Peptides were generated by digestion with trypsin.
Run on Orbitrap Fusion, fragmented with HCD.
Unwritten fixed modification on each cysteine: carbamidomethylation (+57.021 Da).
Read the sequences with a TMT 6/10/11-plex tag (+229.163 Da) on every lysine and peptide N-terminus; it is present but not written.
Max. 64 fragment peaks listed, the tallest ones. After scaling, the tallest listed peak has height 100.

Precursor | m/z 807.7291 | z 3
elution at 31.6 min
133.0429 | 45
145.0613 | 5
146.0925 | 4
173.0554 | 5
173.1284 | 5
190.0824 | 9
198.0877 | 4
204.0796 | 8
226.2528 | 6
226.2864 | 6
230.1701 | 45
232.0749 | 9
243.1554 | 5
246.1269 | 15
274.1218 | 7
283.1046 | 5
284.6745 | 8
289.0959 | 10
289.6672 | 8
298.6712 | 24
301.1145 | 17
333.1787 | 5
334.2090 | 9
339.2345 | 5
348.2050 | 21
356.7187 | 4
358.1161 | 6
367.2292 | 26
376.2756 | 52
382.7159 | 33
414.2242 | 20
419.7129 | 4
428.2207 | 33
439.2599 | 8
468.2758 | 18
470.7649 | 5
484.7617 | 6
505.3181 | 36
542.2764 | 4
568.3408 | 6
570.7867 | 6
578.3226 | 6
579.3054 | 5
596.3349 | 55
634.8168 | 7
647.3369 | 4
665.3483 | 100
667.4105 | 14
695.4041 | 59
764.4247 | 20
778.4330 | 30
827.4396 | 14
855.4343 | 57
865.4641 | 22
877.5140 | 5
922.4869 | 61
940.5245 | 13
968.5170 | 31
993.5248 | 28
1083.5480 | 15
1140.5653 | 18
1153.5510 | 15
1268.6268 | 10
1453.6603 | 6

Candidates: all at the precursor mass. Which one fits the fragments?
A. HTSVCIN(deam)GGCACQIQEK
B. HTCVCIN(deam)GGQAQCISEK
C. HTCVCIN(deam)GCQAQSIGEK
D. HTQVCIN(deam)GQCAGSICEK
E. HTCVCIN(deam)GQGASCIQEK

D, HTQVCIN(deam)GQCAGSICEK. The matched b and y ions number 4 for A, 6 for B, 4 for C, 26 for D and 5 for E.

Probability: 99%
Annotation:
ion	m/z
immonium C(cam)	133.0429
int. GS	145.0613
int. N(deam)G	173.0554
int. CA-CO	204.0796
whole tag	230.1701
int. CA	232.0749
int. CI-CO	246.1269
int. CI	274.1218
int. QC	289.0959
b3-H2O++	289.6672
b3++	298.6712
int. N(deam)GQ	301.1145
y3++	333.1787
a1	339.2345
b4++	348.2050
b1	367.2292
y1	376.2756
b5++	428.2207
b2	468.2758
b6++	484.7617
y2	505.3181
b7++	542.2764
a3	568.3408
b8++	570.7867
b3-H2O	578.3226
b3-NH3	579.3054
b3	596.3349
b9++	634.8168
y3-H2O	647.3369
y3	665.3483
a4	667.4105
b4	695.4041
y4	778.4330
a5	827.4396
b5	855.4343
y5	865.4641
y6	922.4869
a6	940.5245
b6	968.5170
y7	993.5248
b7	1083.5480
b8	1140.5653
y8	1153.5510
b9	1268.6268
y11	1453.6603